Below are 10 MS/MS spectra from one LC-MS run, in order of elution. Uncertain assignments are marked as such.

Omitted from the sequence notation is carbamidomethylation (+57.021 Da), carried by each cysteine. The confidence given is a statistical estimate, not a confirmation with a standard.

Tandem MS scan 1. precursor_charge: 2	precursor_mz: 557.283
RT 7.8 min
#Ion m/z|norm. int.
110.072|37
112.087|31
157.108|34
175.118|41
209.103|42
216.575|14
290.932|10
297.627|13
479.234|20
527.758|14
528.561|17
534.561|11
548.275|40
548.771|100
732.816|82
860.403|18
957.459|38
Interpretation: RPPQMSGGQR
Match confidence: fairly high, 90%
Peak labels: 548.77 -> parent-NH3++, 175.12 -> y_1, 548.28 -> parent-H2O++, 957.46 -> y_9, 157.11 -> y_1-H2O, 112.09 -> immonium R-NH3, 479.23 -> y_9++, 860.40 -> y_8

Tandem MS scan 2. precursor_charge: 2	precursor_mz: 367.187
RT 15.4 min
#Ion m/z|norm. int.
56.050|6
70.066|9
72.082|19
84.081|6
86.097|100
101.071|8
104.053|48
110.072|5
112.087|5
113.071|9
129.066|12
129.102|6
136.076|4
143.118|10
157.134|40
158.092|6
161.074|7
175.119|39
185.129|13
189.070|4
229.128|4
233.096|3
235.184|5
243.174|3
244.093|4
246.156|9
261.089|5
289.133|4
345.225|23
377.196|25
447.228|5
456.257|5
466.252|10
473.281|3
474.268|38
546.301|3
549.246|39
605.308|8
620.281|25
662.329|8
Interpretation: AGMEVAR
Match confidence: fairly high, 90%
Peak labels: 104.05 -> immonium M, 175.12 -> y_1, 474.27 -> y_4, 345.23 -> y_3, 72.08 -> immonium V, 129.07 -> b_2, 246.16 -> y_2, 101.07 -> a_2, 605.31 -> y_5, 662.33 -> y_6, 158.09 -> y_1-NH3, 456.26 -> y_4-H2O, 112.09 -> immonium R-NH3, 229.13 -> y_2-NH3

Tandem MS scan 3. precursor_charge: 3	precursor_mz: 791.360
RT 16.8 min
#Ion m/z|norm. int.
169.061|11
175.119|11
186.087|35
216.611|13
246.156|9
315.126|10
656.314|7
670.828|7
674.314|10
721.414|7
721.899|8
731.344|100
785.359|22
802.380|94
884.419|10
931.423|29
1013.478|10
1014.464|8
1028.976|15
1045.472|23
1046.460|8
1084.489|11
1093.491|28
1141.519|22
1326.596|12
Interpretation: unassigned

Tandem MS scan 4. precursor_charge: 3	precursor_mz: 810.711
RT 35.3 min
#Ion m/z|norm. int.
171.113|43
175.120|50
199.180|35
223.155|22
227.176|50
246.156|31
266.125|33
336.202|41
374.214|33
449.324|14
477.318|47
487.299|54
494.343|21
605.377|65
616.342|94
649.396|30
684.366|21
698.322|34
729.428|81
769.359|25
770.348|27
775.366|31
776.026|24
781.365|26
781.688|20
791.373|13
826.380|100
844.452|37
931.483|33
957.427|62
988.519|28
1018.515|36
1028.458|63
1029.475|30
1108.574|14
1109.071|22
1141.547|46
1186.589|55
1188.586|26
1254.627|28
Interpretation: no peptide assigned

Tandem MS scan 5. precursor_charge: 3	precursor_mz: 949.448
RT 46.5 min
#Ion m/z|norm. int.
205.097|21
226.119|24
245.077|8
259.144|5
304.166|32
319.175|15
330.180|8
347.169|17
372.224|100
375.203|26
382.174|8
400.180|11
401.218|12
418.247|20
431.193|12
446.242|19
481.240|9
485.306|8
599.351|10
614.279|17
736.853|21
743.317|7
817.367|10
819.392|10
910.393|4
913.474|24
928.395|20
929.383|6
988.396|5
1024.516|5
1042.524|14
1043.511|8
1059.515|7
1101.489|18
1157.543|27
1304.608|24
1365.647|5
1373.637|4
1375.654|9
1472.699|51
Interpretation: unassigned

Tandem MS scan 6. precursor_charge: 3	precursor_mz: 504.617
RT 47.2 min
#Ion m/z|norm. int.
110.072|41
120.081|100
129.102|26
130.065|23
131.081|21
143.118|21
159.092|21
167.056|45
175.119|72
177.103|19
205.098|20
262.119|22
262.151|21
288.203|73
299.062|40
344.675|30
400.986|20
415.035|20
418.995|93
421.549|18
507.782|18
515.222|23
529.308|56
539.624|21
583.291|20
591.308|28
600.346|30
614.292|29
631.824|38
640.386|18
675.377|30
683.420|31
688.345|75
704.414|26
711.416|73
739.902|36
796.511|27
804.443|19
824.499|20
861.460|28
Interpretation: LRAELGALPMGDLR
Match confidence: fairly high, 90%
Peak labels: 688.35 -> y_6, 711.42 -> b_7, 288.20 -> y_2, 175.12 -> y_1, 683.42 -> a_7, 344.68 -> y_6++, 824.50 -> b_8

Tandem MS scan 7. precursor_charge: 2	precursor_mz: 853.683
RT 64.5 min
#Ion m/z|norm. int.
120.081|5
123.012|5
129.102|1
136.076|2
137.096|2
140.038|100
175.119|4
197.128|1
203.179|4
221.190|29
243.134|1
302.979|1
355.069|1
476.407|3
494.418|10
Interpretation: no confident match

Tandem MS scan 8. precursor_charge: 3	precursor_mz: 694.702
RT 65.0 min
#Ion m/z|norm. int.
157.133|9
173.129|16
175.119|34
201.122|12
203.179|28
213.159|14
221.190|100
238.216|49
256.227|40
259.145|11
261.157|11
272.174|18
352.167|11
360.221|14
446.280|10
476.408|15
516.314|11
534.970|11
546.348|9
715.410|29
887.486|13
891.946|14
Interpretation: none found

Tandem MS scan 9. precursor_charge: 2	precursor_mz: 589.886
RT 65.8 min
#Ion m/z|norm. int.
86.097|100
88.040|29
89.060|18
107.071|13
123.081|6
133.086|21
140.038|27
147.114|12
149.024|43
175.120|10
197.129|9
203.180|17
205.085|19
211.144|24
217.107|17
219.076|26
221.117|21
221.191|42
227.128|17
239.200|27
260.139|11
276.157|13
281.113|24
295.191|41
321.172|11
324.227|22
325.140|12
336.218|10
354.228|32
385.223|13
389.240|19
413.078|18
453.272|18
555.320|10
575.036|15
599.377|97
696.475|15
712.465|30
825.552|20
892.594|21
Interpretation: unidentified

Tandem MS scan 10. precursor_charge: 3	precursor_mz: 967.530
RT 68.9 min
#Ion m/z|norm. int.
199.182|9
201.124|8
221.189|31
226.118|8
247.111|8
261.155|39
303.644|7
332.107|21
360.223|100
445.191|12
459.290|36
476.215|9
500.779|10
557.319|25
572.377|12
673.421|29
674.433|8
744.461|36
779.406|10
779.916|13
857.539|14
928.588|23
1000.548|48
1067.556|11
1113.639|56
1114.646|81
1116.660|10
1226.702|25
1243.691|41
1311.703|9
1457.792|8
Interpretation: unknown
Part of the spectrum fits: VM(+15.99)QTSKPLVIISEDVEGEALATLVVNK/3 at m/z 967.20, with 247.11 -> b_2, 261.16 -> y_2, 360.22 -> y_3, 459.29 -> y_4, 476.22 -> b_4, 572.38 -> y_5, 673.42 -> y_6, 744.46 -> y_7, 857.54 -> y_8, 928.59 -> y_9, 1000.55 -> b_9, 1113.64 -> b_10, 1114.65 -> y_11, 1243.69 -> y_12, 1457.79 -> y_14

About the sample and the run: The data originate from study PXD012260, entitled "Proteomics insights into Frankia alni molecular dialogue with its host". The analysed material came from Frankia alni ACN14a. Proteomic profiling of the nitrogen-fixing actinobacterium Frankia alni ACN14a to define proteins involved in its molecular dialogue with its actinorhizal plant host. Recorded for this sample: strain: ACN14a. The digest was prepared with trypsin. Measurements were performed with Q Exactive as the instrument.